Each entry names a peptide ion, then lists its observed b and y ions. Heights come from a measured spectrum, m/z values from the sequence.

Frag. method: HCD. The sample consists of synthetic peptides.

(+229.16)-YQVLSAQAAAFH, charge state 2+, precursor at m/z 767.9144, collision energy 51
[156.077, 100] y1
[303.145, 6] y2
[393.234, 32] b1
[521.292, 54] b2
[620.361, 27] b3
[733.445, 11] b4
[820.477, 7] b5
[891.514, 2] b6
[1019.572, 1] b7

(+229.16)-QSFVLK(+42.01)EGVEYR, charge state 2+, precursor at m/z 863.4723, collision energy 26
[175.119, 39] y1
[338.182, 100] y2
[358.229, 81] b1
[445.261, 28] b2
[580.829, 15] b8²⁺
[592.329, 27] b3
[623.315, 67] y5
[691.398, 45] b4
[752.357, 20] y6
[804.482, 39] b5
[922.463, 17] y7
[974.587, 35] b6
[1035.547, 23] y8
[1103.630, 45] b7
[1134.615, 23] y9
[1259.720, 19] b9
[1368.716, 42] y11
[1388.762, 33] b10

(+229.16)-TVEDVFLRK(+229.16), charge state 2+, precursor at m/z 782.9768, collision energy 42
[331.218, 66] b1
[376.276, 83] y1
[430.286, 27] b2
[446.303, 29] y5²⁺
[503.816, 7] y6²⁺
[532.377, 11] y2
[559.329, 24] b3
[595.343, 5] b8²⁺
[645.461, 8] y3
[674.356, 100] b4
[773.424, 38] b5
[792.529, 9] y4
[891.598, 58] y5
[920.493, 25] b6
[1006.625, 18] y6
[1033.577, 14] b7
[1135.667, 10] y7
[1189.678, 3] b8
[1234.736, 12] y8

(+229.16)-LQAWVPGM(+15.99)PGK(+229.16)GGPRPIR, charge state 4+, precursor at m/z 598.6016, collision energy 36
[175.119, 16] y1
[343.254, 11] b1
[385.256, 6] y3
[421.933, 11] y10³⁺
[471.313, 24] b2
[522.303, 42] y13³⁺
[541.357, 5] y4
[542.350, 100] b3
[555.326, 5] y14³⁺
[583.870, 2] y9²⁺
[632.396, 31] y10²⁺
[705.914, 3] y11²⁺
[728.429, 89] b4
[734.424, 6] y12²⁺
[739.763, 2] b17³⁺
[752.453, 11] y7
[782.951, 42] y13²⁺
[827.498, 37] b5
[832.485, 2] y14²⁺
[981.572, 3] b7

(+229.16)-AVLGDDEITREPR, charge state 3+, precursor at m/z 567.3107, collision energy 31
[175.119, 5] y1
[272.172, 73] y2
[301.207, 3] b1
[386.227, 7] y6²⁺
[400.276, 5] b2
[401.214, 2] y3
[450.749, 29] y7²⁺
[508.262, 29] y8²⁺
[513.360, 4] b3
[570.381, 2] b4
[594.286, 1] y10²⁺
[650.359, 12] b10²⁺
[685.408, 18] b5
[700.362, 5] y12²⁺
[714.880, 100] b11²⁺
[763.407, 4] b12²⁺
[800.435, 19] b6
[929.478, 9] b7

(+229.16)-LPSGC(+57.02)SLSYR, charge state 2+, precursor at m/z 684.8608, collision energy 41
[175.119, 97] y1
[338.182, 18] y2
[343.254, 92] b1
[425.214, 15] y3
[440.307, 3] b2
[513.737, 1] y9²⁺
[527.339, 14] b3
[538.298, 12] y4
[584.361, 21] b4
[625.330, 15] y5
[744.391, 22] b5
[785.361, 5] y6
[831.423, 24] b6
[842.383, 17] y7
[929.415, 28] y8
[944.507, 6] b7
[1026.467, 100] y9
[1031.539, 4] b8

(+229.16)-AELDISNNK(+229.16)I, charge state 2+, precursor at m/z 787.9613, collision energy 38
[301.207, 41] b1
[430.250, 44] b2
[489.360, 14] y2
[543.334, 16] b3
[603.403, 14] y3
[658.361, 100] b4
[717.446, 11] y4
[722.414, 23] b9²⁺
[771.445, 20] b5
[804.478, 34] y5
[858.477, 12] b6
[917.562, 32] y6
[972.520, 8] b7
[1032.589, 15] y7
[1086.563, 10] b8
[1145.673, 10] y8
[1274.715, 9] y9